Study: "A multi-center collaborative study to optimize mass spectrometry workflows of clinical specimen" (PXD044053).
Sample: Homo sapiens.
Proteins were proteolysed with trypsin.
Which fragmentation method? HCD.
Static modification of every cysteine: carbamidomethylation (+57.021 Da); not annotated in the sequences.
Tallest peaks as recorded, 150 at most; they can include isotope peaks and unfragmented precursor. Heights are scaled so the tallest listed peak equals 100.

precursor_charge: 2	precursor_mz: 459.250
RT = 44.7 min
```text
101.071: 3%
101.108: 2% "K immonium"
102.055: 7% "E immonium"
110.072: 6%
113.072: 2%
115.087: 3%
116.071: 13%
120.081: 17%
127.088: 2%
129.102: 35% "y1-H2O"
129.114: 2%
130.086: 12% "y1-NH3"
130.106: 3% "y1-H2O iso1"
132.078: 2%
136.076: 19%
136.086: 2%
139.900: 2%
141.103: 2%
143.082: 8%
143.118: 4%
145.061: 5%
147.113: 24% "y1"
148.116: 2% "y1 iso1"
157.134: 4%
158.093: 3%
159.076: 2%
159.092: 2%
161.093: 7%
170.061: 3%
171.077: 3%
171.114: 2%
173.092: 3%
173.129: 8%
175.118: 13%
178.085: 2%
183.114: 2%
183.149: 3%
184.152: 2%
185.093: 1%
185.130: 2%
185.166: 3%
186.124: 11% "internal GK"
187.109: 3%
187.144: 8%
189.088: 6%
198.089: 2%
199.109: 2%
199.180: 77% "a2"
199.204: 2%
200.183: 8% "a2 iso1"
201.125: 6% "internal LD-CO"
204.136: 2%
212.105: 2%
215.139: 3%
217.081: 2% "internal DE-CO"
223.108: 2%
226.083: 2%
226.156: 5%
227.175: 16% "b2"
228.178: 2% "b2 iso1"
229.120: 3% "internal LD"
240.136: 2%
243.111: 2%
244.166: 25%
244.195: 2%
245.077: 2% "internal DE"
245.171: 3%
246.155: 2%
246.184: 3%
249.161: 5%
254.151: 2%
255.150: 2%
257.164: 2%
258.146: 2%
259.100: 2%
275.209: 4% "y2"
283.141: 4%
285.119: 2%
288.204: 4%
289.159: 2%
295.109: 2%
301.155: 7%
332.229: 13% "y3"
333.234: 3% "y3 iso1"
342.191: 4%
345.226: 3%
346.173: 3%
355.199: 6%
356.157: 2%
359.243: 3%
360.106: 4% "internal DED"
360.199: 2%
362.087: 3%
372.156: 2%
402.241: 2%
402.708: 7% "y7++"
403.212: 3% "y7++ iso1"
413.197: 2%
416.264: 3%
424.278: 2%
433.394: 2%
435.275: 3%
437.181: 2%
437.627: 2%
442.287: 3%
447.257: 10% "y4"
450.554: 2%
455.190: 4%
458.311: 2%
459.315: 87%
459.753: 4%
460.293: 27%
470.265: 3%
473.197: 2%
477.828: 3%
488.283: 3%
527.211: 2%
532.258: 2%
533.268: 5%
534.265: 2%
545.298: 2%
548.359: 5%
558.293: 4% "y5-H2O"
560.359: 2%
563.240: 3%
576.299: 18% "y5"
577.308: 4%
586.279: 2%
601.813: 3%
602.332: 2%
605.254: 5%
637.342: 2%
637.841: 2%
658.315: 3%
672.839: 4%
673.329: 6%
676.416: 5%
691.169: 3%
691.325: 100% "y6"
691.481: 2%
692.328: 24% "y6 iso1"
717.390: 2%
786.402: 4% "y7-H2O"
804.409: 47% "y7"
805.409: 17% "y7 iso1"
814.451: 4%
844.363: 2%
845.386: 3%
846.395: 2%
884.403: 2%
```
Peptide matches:
1. LLDEDGKK (prob. 99%)
Monoisotopic mass: 916.4866 Da
Neutral mass: 916.485 Da